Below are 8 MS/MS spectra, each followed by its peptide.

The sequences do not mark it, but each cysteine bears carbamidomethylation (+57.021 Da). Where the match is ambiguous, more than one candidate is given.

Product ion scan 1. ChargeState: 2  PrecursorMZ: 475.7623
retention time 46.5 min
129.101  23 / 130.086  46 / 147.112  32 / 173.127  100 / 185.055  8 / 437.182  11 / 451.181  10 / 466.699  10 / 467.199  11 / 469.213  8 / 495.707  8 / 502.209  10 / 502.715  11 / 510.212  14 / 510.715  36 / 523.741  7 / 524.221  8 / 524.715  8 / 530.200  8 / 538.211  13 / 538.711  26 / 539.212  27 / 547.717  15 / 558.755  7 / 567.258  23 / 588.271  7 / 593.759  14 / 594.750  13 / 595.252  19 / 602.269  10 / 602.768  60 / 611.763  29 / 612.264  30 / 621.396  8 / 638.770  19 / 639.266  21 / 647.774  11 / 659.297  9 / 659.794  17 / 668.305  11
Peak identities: 147.11 is y1 +K, 621.40 is y5, 129.10 is y1-H2O, 130.09 is y1-NH3
Sequence: DDVTLLFK (strong)

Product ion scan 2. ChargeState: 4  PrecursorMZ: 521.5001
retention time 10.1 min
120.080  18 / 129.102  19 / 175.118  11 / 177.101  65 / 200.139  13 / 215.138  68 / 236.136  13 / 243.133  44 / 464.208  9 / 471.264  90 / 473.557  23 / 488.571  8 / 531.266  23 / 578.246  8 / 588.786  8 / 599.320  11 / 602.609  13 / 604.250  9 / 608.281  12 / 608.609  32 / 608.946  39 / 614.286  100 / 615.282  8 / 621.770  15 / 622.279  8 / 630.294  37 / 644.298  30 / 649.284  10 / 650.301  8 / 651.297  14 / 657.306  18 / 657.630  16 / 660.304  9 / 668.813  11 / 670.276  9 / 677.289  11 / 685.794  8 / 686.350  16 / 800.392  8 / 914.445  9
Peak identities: 175.12 is y1 +R, 471.26 is y4 +PQA, 236.14 is y4^2, 599.32 is y5 +Q, 686.35 is y6 +S, 800.39 is y7 +N, 914.45 is y8 +N, 614.29 is y16^3, 657.31 is y17^3 +E, 243.13 is b2 +IE, 215.14 is a2, 670.28 is internal PARDDD
Sequence: IEPARDDDKENNSQPQAR (strong)

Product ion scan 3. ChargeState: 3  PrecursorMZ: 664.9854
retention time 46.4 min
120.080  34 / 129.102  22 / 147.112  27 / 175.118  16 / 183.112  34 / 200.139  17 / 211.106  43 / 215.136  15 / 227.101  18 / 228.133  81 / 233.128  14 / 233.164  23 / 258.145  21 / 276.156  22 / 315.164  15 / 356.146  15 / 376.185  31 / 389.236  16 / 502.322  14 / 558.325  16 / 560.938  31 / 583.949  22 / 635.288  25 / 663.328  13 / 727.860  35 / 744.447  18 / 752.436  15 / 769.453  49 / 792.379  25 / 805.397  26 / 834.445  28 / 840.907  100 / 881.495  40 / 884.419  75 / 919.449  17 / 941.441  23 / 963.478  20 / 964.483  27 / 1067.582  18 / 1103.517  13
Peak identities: 175.12 is y1 +R, 635.29 is y5, 805.40 is y7 +GL, 919.45 is y8 +N, 1103.52 is y10 +PS, 376.19 is b3 +LFD, 233.16 is a2, 120.08 is imm F
Sequence: LFDITGQDPSNGLNNMTR (strong)

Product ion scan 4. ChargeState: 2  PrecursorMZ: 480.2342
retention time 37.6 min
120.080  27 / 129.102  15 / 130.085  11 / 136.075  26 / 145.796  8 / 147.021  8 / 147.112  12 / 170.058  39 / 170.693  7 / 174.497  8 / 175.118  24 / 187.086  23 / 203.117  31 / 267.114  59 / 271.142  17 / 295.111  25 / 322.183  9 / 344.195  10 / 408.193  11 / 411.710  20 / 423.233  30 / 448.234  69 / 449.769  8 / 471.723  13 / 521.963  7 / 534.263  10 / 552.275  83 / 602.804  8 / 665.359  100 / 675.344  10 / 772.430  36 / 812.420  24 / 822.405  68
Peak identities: 175.12 is y1 +R, 322.18 is y2 +F, 423.23 is y3 +T, 552.28 is y4 +E, 665.36 is y5 +L, 812.42 is y6 +F, 295.11 is b2 +M[+15.9949]F, 408.19 is b3 +L, 534.26 is y4-H2O, 344.20 is b3-CH4SO, 267.11 is a2, 448.23 is parent-CH4SO^2, 471.72 is parent-NH3^2, 120.08 is imm F
Sequence: M[+15.9949]FLETFR (very strong)

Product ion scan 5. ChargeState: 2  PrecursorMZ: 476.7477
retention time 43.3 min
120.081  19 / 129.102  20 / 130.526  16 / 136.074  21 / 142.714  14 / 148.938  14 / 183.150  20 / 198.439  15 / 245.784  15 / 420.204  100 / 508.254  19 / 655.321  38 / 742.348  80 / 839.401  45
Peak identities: 508.25 is y4, 655.32 is y5 +F, 742.35 is y6 +S, 839.40 is y7 +P, 420.20 is y7^2, 183.15 is a2, 120.08 is imm F
Sequence: IPSFDFAR (very strong)

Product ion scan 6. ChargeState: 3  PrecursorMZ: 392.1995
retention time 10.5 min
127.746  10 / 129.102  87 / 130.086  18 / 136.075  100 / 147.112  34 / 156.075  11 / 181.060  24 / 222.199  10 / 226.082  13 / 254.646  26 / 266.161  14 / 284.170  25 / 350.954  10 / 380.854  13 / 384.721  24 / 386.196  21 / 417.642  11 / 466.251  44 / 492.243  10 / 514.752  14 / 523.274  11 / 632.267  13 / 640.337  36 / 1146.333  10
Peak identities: 147.11 is y1 +K, 284.17 is y2 +H, 640.34 is y5 +DQI, 384.72 is y6^2 +K, 466.25 is y7^2 +Y, 523.27 is y8^2 +N, 129.10 is y1-H2O, 130.09 is y1-NH3, 266.16 is y2-H2O, 254.65 is y4-NH3^2, 226.08 is b2-H2O, 632.27 is b5-H2O, 386.20 is parent-H2O^3, 136.08 is imm Y
Sequence: ENYKDQIHK (very strong)

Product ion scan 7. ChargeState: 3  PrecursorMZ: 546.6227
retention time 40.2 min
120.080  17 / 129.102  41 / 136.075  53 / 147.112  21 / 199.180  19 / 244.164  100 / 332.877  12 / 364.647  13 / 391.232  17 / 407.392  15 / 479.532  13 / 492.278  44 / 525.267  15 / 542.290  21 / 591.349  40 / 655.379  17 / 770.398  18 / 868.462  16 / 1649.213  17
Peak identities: 147.11 is y1 +K, 244.16 is y2 +P, 391.23 is y3 +F, 492.28 is y4 +T, 591.35 is y5 +V, 868.46 is y7 +NY, 542.29 is b5, 655.38 is b6 +L, 770.40 is b7 +D, 129.10 is y1-H2O, 525.27 is b5-NH3, 120.08 is imm F, 136.08 is imm Y
Sequence: KVAENLDNYVTFPK (very strong)

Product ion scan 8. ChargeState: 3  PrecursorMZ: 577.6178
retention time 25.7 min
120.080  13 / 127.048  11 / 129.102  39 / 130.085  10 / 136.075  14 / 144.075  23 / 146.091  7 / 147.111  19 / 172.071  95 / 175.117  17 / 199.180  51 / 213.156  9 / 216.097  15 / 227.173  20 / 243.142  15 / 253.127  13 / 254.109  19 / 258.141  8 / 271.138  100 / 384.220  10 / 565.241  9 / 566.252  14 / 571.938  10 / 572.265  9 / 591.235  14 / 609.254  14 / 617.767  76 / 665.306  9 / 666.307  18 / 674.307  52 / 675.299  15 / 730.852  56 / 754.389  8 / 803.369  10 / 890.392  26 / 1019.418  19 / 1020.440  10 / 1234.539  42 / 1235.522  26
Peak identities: 147.11 is y1 +K, 666.31 is y5, 803.37 is y6 +H, 890.39 is y7 +S, 1234.54 is y10 +SQE, 617.77 is y10^2, 674.31 is y11^2 +I, 730.85 is y12^2 +I, 172.07 is b2 +NG, 271.14 is b3 +V, 384.22 is b4 +I, 129.10 is y1-H2O, 130.09 is y1-NH3, 258.14 is y2-NH3, 565.24 is y9-H2O^2, 609.25 is y10-NH3^2, 665.31 is y11-H2O^2, 253.13 is b3-H2O, 254.11 is b3-NH3, 144.08 is a2, 243.14 is a3, 571.94 is parent-NH3^3, 199.18 is internal II-CO, 213.16 is internal VI, 216.10 is internal SQ, 227.17 is internal II, 120.08 is imm F
Sequence: NGVIISQESHDEFQK (very strong)

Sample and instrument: Sample source (organism): Caenorhabditis elegans. Conditions of this sample: material: embryos; treatment: heat stress (26 °C); extract: GFP-Trap immunoprecipitation. The digesting enzyme was trypsin. Setup: Orbitrap Exploris 480, HCD.